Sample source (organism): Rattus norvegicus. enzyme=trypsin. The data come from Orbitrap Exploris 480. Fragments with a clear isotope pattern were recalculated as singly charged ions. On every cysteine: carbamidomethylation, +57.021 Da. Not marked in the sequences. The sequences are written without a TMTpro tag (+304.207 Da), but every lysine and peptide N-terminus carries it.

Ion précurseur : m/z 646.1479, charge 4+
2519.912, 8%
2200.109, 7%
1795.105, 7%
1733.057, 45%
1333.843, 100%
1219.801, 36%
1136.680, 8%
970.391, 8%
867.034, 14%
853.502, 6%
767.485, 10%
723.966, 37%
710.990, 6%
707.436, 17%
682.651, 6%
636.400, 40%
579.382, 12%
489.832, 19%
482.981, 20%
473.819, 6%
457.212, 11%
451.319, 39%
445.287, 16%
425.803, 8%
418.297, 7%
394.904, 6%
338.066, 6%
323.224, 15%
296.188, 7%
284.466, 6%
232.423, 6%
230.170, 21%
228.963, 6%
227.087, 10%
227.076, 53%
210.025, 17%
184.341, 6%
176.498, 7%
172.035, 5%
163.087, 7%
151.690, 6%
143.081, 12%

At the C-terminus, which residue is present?
That is lysine (K).

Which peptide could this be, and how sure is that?
IKQLQNISQAAAAGGAK [very strong, 99%]

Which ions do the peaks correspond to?
451.319	y1 +K
579.382	y3 +GA
636.400	y4 +G
707.436	y5 +A
418.297	b1 +I
425.803	b2++ +K
489.832	b3++ +Q
1219.801	b5 +LQ
1333.843	b6 +N
723.966	b7++ +I
767.485	b8++ +S
1733.057	b10 +QA
867.034	b10++
143.081	AA internal

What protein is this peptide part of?
Cytoplasmic dynein 1 heavy chain 1 (Dync1h1, P38650), residues 4484 to 4500.

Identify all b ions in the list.
b1, b2, b3, b5, b6, b7, b8 and b10.